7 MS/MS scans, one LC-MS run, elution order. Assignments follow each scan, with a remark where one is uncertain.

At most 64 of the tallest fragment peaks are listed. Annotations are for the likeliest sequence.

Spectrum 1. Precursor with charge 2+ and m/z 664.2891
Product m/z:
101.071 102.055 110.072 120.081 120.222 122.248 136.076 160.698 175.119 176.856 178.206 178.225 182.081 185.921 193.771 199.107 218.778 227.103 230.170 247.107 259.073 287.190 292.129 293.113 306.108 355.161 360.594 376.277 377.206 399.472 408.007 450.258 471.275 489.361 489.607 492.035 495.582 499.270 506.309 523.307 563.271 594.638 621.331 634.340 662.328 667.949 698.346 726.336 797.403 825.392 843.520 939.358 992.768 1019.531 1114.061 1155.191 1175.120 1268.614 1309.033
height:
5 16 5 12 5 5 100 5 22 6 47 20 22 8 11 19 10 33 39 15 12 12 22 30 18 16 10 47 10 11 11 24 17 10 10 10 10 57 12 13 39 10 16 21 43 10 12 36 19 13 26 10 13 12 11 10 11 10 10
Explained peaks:
182.081: y(1) +Y
377.206: b(1) +[+229.1629]-M[+15.9949]
563.271: b(3) +GE
726.336: b(4) +Y
292.129: y(2)-H2O
293.113: y(2)-NH3
499.270: b(3)-CH4SO
101.071: imm Q
102.055: imm E
136.076: imm Y
230.170: intact tag
Proposed sequence: [+229.1629]-M[+15.9949]GEYYEQY (firm, 98%)
PTMs: a TMT 6/10/11-plex tag on the N-terminus and oxidation on M1 | Backbone bonds with an ion: 4 of 7 | Precursor neutral mass: 1326.564 Da | Order taken from the database: G2-E3, Y5-Q7

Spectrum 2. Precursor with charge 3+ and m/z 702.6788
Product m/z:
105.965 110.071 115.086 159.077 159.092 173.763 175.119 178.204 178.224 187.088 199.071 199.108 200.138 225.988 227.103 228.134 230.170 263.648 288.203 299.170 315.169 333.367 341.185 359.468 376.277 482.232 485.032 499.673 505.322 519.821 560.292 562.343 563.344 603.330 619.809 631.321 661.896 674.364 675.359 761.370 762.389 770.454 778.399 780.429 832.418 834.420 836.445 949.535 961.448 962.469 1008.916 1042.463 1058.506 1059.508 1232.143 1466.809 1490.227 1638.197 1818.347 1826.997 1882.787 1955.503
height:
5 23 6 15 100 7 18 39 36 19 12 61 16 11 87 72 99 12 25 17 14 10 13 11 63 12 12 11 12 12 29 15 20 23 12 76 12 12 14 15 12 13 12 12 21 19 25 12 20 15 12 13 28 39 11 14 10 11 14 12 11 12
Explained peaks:
175.119: y(1) +R
288.203: y(2) +L
761.370: y(6)
832.418: y(7) +A
961.448: y(8) +E
1058.506: y(9) +P
560.292: b(4)
631.321: b(5) +A
603.330: a(5)
159.092: imm W
230.170: intact tag
1059.508: y(9) iso1
Proposed sequence: [+229.1629]-SEGGAAWGTPEASQEELR isolated at M+2 (good, 90%)
PTMs: a TMT 6/10/11-plex tag on the N-terminus | Backbone bonds with an ion: 8 of 17 | Precursor neutral mass: 2105.015 Da (M+2 peak) | Order taken from the database: S1-G4, A6-T9, S13-E16

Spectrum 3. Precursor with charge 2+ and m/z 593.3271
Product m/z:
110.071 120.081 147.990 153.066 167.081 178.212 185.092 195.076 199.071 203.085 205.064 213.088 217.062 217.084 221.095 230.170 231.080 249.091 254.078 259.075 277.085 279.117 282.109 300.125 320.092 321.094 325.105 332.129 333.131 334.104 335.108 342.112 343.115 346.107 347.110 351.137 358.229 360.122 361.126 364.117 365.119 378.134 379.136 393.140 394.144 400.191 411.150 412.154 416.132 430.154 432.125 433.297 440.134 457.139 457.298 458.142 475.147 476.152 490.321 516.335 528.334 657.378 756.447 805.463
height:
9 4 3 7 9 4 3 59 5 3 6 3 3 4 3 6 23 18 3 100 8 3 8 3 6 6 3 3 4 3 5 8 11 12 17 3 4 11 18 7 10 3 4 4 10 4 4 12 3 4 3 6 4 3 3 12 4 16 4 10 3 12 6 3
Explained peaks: -
Proposed sequence: not identified
Precursor neutral mass: 1184.640 Da

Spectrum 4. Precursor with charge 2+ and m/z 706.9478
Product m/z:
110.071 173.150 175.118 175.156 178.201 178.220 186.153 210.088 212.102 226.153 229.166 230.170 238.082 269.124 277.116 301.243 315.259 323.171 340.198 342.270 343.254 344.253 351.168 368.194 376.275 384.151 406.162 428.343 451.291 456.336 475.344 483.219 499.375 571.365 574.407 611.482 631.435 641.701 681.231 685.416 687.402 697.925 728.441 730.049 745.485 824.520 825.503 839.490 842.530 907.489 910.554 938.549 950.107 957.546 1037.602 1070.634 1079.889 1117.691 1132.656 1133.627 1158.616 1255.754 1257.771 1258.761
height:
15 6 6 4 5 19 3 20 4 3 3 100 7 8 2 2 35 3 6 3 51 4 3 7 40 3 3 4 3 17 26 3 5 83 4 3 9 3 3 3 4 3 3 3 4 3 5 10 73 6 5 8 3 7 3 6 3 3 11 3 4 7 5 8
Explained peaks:
376.275: y(1) +K[+229.1629]
475.344: y(2) +V
574.407: y(3) +V
631.435: y(4) +G
745.485: y(5) +N
842.530: y(6) +P
957.546: y(7) +D
1070.634: y(8) +I
343.254: b(1) +[+229.1629]-I
456.336: b(2) +I
571.365: b(3) +D
839.490: b(6) +PNG
938.549: b(7) +V
1037.602: b(8) +V
728.441: y(5)-NH3
825.503: y(6)-NH3
315.259: a(1)
428.343: a(2)
910.554: a(7)
212.102: internal PN
269.124: internal PNG
368.194: internal PNGV
384.151: internal DPNG
230.170: intact tag
Proposed sequence: [+229.1629]-IIDPNGVVK[+229.1629] (firm, 99%)
PTMs: a TMT 6/10/11-plex tag on the N-terminus and a TMT 6/10/11-plex tag on K9 | Backbone bonds with an ion: 8 of 8 | Precursor neutral mass: 1411.881 Da | Order taken from the database: none

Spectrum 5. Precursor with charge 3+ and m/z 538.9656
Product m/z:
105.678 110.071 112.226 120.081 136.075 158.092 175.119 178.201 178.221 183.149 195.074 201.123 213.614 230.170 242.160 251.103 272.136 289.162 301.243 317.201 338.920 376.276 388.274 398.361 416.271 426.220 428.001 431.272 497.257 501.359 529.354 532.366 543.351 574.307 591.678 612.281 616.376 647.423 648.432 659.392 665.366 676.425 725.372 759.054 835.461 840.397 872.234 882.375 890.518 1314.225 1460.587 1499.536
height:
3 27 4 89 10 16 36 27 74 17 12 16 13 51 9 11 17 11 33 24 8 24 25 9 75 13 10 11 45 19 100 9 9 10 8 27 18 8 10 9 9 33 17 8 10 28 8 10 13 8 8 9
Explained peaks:
175.119: y(1) +R
289.162: y(2) +N
426.220: y(3) +H
213.614: y(3)++
497.257: y(4) +A
612.281: y(5) +D
725.372: y(6) +L
840.397: y(7) +D
317.201: b(1) +[+229.1629]-S
416.271: b(2) +V
529.354: b(3) +I
676.425: b(4) +F
890.518: b(6) +VD
158.092: y(1)-NH3
272.136: y(2)-NH3
388.274: a(2)
501.359: a(3)
648.432: a(4)
110.071: imm H
120.081: imm F
230.170: intact tag
Proposed sequence: [+229.1629]-SVIFVDLDAHNR (firm, 99%)
PTMs: a TMT 6/10/11-plex tag on the N-terminus | Backbone bonds with an ion: 11 of 11 | Precursor neutral mass: 1613.875 Da | Order taken from the database: none

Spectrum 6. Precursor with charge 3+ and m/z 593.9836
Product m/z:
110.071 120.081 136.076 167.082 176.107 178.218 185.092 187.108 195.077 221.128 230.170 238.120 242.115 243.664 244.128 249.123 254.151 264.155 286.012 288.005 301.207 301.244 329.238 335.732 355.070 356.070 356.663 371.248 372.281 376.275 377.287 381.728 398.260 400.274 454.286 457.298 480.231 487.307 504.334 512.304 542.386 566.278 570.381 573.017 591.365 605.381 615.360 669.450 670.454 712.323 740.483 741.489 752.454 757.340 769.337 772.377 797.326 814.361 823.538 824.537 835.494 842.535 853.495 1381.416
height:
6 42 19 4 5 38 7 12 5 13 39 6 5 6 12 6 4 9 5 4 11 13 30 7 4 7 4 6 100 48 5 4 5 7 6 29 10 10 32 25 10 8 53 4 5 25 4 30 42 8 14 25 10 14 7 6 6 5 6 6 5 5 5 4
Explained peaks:
376.275: y(1) +K[+229.1629]
504.334: y(2) +Q
605.381: y(3) +T
752.454: y(4) +F
853.495: y(5) +T
512.304: y(7)++ +GL
329.238: b(1) +[+229.1629]-V
480.231: b(2) +C[+47.9847]
757.340: b(4) +NY
814.361: b(5) +G
487.307: y(2)-NH3
835.494: y(5)-H2O
797.326: b(5)-NH3
301.244: a(1)
566.278: a(3)
120.081: imm F
136.076: imm Y
230.170: intact tag
Proposed sequence: [+229.1629]-VC[+47.9847]NYGLTFTQK[+229.1629] (good, 90%)
PTMs: a TMT 6/10/11-plex tag on the N-terminus, trioxidation on C2 and a TMT 6/10/11-plex tag on K11 | Backbone bonds with an ion: 9 of 10 | Precursor neutral mass: 1778.929 Da | Order taken from the database: N3-Y4

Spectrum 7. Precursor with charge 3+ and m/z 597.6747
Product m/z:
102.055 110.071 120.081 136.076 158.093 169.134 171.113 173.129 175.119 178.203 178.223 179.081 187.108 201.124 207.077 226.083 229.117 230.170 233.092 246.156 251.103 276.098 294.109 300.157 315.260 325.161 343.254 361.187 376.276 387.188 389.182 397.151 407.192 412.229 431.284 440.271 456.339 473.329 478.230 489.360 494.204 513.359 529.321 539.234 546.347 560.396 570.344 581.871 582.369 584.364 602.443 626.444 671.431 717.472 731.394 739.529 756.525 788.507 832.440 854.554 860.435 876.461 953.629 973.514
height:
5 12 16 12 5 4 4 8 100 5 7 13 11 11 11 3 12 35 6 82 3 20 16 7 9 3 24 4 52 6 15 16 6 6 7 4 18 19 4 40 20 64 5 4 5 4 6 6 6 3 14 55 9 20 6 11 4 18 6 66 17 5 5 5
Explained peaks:
376.276: y(1) +K[+229.1629]
473.329: y(2) +P
671.431: y(4) +PT
343.254: b(1) +[+229.1629]-L
529.321: b(3) +EG
731.394: b(4) +W[+15.9949]
860.435: b(5) +E
973.514: b(6) +L
315.260: a(1)
832.440: a(5)
102.055: imm E
120.081: imm F
230.170: intact tag
Proposed sequence: [+229.1629]-LEGW[+15.9949]ELFPTPK[+229.1629] (good, 90%)
PTMs: a TMT 6/10/11-plex tag on the N-terminus, oxidation on W4 and a TMT 6/10/11-plex tag on K11 | Backbone bonds with an ion: 8 of 10 | Precursor neutral mass: 1790.002 Da | Order taken from the database: E2-G3, P8-T9

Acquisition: The sample originates from Mus musculus. Whole muscle lysed, acto-myosin removed by precipitation, trypsin digest, isobaric TMT labelling, pooled and fractionated by high pH reverse phase; nano UPLC C18 on Orbitrap with HCD and EThcD fragmentation. Recorded for this sample: run type: fraction series; material: tibialis anterior muscle. Proteolysis was carried out with trypsin. Recorded with HCD fragmentation (instrument: LTQ Orbitrap Elite).